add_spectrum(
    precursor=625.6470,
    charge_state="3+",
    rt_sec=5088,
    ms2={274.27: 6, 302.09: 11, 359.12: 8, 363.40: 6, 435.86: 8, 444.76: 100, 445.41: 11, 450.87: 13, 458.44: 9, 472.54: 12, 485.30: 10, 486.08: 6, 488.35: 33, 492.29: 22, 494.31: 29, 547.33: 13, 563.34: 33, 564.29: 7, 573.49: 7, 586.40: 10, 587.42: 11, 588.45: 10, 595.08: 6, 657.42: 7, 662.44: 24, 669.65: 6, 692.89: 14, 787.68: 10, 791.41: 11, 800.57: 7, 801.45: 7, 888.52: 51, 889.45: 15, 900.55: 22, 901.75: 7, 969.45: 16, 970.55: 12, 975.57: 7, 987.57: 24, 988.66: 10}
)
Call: DWLK(carb)TNVSPEVAESTR
ID confidence: moderate
Precursor neutral mass: 1873.919 Da
Annotated peaks:
- 274.27: a2
- 302.09: b2
- 363.40: y3
- 435.86: y8-18^2+
- 444.76: y8^2+
- 450.87: b7^2+
- 485.30: b8-18^2+
- 488.35: y9^2+
- 492.29: y4
- 494.31: b8^2+
- 563.34: y5
- 564.29: y5 isotope
- 586.40: b4
- 587.42: y15^3+
- 595.08: y11^2+
- 662.44: y6
- 787.68: y14^2+
- 791.41: y7
- 800.57: b14^2+
- 888.52: y8
- 889.45: y8 isotope
- 900.55: b7
- 975.57: y9
- 987.57: b8
- 988.66: b8 isotope

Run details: The study covers Triticum aestivum and [Pennisetum] glaucum subsp. monodii. Conditions of this sample: extract: total protein, SDS-PAGE pre-fractionated, in-gel tryptic digest. Cleavage enzyme: trypsin. Fragmentation was carried out by CID, with LTQ Orbitrap Elite as the instrument. Expect fragment mass errors of up to 0.5 m/z.